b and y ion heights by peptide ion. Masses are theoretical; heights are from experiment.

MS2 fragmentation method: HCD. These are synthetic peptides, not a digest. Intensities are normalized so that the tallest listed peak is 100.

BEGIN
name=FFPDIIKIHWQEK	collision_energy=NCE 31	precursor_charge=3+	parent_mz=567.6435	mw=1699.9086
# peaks
(147.113,5) y_1|(276.155,3) y_2|(295.144,12) b_2|(364.180,1) y_5 2+|(404.214,3) y_3|(420.722,1) y_6 2+|(484.769,3) y_7 2+|(541.311,5) y_8 2+|(590.293,10) y_4|(597.853,15) y_9 2+|
(655.367,21) y_10 2+|(703.893,100) y_11 2+|(727.352,12) y_5|(777.427,5) y_12 2+|(840.436,10) y_6|(968.531,10) y_7|(1081.615,5) y_8|(1194.699,1) y_9|(1309.726,1) y_10
END

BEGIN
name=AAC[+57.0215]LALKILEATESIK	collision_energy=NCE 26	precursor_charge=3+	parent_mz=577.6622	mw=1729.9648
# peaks
(143.081,17) b_2|(147.113,5) y_1|(260.197,3) y_2|(289.163,1) y_5 2+|(303.112,38) b_3|(324.682,1) y_6 2+|(347.229,6) y_3|(364.710,4) b_7 2+|(416.196,7) b_4|(421.252,3) b_8 2+|
(445.745,3) y_8 2+|(476.271,5) y_4|(477.794,1) b_9 2+|(487.233,10) b_5|(542.315,1) b_10 2+|(566.335,18) y_10 2+|(577.319,37) y_5|(577.834,12) b_11 2+|(600.317,14) b_6|(622.877,28) y_11 2+|
(648.356,33) y_6|(658.395,81) y_12 2+|(714.937,90) y_13 2+|(728.412,13) b_7|(777.399,54) y_7|(794.953,100) y_14 2+|(830.471,12) y_15 2+|(841.496,24) b_8|(890.483,26) y_8|(954.581,4) b_9|
(1003.567,14) y_9|(1083.623,2) b_10|(1131.662,3) y_10
END

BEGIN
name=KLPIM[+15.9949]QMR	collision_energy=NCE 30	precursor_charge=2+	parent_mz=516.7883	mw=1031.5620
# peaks
(175.119,14) y_1|(242.186,18) b_2|(306.159,1) y_2|(347.672,1) y_5 2+|(396.199,94) y_6 2+|(434.218,2) y_3|(452.741,11) y_7 2+|(581.253,17) y_4|(694.337,8) y_5|(791.390,100) y_6|
(904.474,21) y_7
END

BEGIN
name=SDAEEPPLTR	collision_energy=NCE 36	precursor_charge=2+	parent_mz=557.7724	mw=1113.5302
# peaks
(175.119,6) y_1|(203.066,29) b_2|(274.103,16) b_3|(276.167,3) y_2|(292.182,13) y_5 2+|(389.251,2) y_3|(403.146,5) b_4|(486.303,13) y_4|(532.189,1) b_5|(583.356,100) y_5|
(712.399,15) y_6|(841.441,9) y_7|(912.479,6) y_8|(1027.505,1) y_9
END

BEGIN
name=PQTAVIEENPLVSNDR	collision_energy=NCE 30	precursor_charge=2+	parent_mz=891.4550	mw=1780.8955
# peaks
(175.119,25) y_1|(226.119,100) b_2|(290.146,4) y_2|(327.166,53) b_3|(398.203,72) b_4|(404.189,4) y_3|(491.221,50) y_4|(497.272,58) b_5|(590.289,16) y_5|(610.356,13) b_6|
(703.373,8) y_6|(739.398,4) b_7|(800.426,52) y_7|(868.441,4) b_8|(914.469,34) y_8|(982.484,7) b_9|(1043.512,35) y_9|(1172.554,69) y_10|(1285.638,82) y_11|(1384.707,33) y_12|
(1455.744,19) y_13|(1556.792,38) y_14
END

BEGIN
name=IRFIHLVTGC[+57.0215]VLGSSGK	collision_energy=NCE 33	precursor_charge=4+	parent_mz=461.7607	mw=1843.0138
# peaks
(147.113,29) y_1|(204.134,27) y_2|(274.656,4) y_6 2+|(291.166,30) y_3|(334.206,36) b_5 2+|(378.198,18) y_4|(390.748,56) b_6 2+|(435.220,100) y_5|(440.282,38) b_7 2+|(490.806,15) b_8 2+|
(519.316,26) b_9 2+|(530.345,4) b_4|(548.304,43) y_6|(599.332,24) b_10 2+|(667.404,30) b_5|(780.488,20) b_6|(879.556,20) b_7|(1037.625,4) b_9
END

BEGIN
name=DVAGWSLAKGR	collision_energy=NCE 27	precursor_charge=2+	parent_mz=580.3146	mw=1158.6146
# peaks
(175.119,3) y_1|(215.103,35) b_2|(232.140,9) y_2|(286.140,13) b_3|(316.198,4) y_6 2+|(343.161,16) b_4|(360.235,8) y_3|(409.238,13) y_7 2+|(431.272,16) y_4|(437.748,38) y_8 2+|
(473.267,100) y_9 2+|(522.801,18) y_10 2+|(529.241,7) b_5|(544.357,15) y_5|(616.273,3) b_6|(631.389,60) y_6|(729.357,1) b_7|(800.394,1) b_8|(817.468,21) y_7|(874.489,46) y_8|
(945.526,45) y_9
END

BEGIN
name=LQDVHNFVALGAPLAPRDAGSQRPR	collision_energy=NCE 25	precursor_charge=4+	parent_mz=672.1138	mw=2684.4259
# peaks
(175.119,2) y_1|(242.150,18) b_2|(272.172,2) y_2|(354.177,1) b_6 2+|(357.177,11) b_3|(386.215,53) y_7 2+|(427.711,9) b_7 2+|(456.245,7) b_4|(474.264,41) y_13 3+|(477.246,10) b_8 2+|
(497.943,9) y_14 3+|(512.764,19) b_9 2+|(516.950,14) y_15 3+|(554.645,18) y_16 3+|(569.306,7) b_10 2+|(570.305,6) y_10 2+|(578.324,17) y_17 3+|(593.304,10) b_5|(597.817,21) b_11 2+|(605.824,5) y_11 2+|
(611.346,10) y_18 3+|(633.336,12) b_12 2+|(660.369,12) y_19 3+|(662.366,7) y_12 2+|(698.384,21) y_20 3+|(707.347,14) b_6|(710.892,100) y_13 2+|(738.404,3) b_14 2+|(744.070,39) y_21 3+|(746.411,11) y_14 2+|
(774.921,62) y_15 2+|(777.093,5) y_22 3+|(815.435,29) y_23 3+|(831.463,11) y_16 2+|(854.416,8) b_7|(866.982,22) y_17 2+|(953.484,6) b_8|(958.013,14) b_18 2+|(990.050,2) y_19 2+|(1024.521,12) b_9|
(1194.627,2) b_11|(1265.664,4) b_12
END

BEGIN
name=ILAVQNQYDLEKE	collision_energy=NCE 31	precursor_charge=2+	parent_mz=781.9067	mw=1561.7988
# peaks
(148.060,3) y_1|(227.175,100) b_2|(276.155,39) y_2|(298.213,86) b_3|(397.281,10) b_4|(405.198,12) y_3|(518.282,14) y_4|(525.340,4) b_5|(583.770,6) y_9 2+|(633.304,22) y_10 2+|
(633.309,22) y_5|(639.382,1) b_6|(668.823,1) y_11 2+|(725.365,4) y_12 2+|(767.441,3) b_7|(796.372,22) y_6|(924.431,9) y_7|(1038.474,40) y_8|(1045.531,4) b_9|(1166.532,37) y_9|
(1265.601,26) y_10|(1336.638,47) y_11|(1449.722,4) y_12
END

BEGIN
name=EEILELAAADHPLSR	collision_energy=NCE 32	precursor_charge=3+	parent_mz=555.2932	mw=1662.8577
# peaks
(175.119,49) y_1|(259.092,40) b_2|(262.151,6) y_2|(372.177,16) b_3|(398.209,13) y_7 2+|(433.728,40) y_8 2+|(469.246,77) y_9 2+|(472.288,35) y_4|(485.261,9) b_4|(525.788,100) y_10 2+|
(590.309,72) y_11 2+|(609.347,29) y_5|(646.852,62) y_12 2+|(703.394,23) y_13 2+|(724.374,23) y_6|(727.387,12) b_6|(795.411,23) y_7|(866.448,21) y_8|(937.485,16) y_9
END

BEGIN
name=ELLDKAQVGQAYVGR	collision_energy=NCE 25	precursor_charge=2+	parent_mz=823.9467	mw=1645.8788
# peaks
(175.119,5) y_1|(232.140,24) y_2|(243.134,29) b_2|(331.209,15) y_3|(356.218,8) b_3|(471.245,15) b_4|(494.272,16) y_4|(565.309,18) y_5|(577.314,1) b_11 2+|(588.828,57) y_11 2+|
(599.340,14) b_5|(646.341,36) y_12 2+|(658.846,1) b_12 2+|(670.377,31) b_6|(693.368,10) y_6|(702.883,52) y_13 2+|(750.389,99) y_7|(759.425,23) y_14 2+|(798.436,20) b_7|(849.458,54) y_8|
(897.504,33) b_8|(954.525,3) b_9|(977.516,65) y_9|(1048.553,100) y_10|(1082.584,5) b_10|(1153.621,6) b_11|(1176.648,16) y_11|(1291.675,20) y_12|(1316.684,4) b_12|(1404.759,5) y_13|
(1415.753,9) b_13|(1472.774,1) b_14
END

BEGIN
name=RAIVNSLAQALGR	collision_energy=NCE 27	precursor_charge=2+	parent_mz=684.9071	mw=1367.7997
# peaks
(175.119,88) y_1|(413.251,32) b_8 2+|(477.280,31) b_9 2+|(512.799,84) b_10 2+|(615.357,20) y_6|(641.373,57) b_6|(728.441,23) y_7|(754.457,61) b_7|(815.473,29) y_8|(825.494,34) b_8|
(929.516,33) y_9|(953.553,26) b_9|(1024.590,49) b_10|(1028.585,35) y_10|(1137.674,35) b_11|(1194.695,56) b_12|(1212.706,100) y_12
END